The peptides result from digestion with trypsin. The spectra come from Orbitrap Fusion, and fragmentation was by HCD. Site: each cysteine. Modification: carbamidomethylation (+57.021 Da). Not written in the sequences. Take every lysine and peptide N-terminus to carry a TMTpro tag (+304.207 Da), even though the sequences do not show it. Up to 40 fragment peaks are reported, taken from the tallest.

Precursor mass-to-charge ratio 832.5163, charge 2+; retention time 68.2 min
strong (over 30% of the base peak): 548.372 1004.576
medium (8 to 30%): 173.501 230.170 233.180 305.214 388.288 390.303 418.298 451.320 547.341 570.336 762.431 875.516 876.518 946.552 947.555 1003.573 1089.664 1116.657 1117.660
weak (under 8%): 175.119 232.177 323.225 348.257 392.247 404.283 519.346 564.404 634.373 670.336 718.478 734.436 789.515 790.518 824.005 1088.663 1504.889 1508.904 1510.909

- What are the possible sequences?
    LESQLAGIPK - very strong

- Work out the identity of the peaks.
  305.214: intact tag, 390.303: a1, 418.298: b1, 451.320: y1, 519.346: a2, 547.341: b2, 548.372: y2, 634.373: b3, 718.478: y4, 734.436: a4, 762.431: b4, 789.515: y5, 824.005: prec-17(2+), 875.516: b5, 876.518: b5 isotope, 946.552: b6, 1003.573: b7, 1088.663: a8, 1116.657: b8

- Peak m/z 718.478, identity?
  At m/z 718.478 the ion is y4, which denotes the last 4 residues (GIPK), charge 1+.

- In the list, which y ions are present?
  y1, y2, y4 and y5.

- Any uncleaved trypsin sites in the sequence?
  No missed cleavages.

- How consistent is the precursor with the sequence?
  The mass error is +0.9 ppm, as the calculated m/z is 832.5156.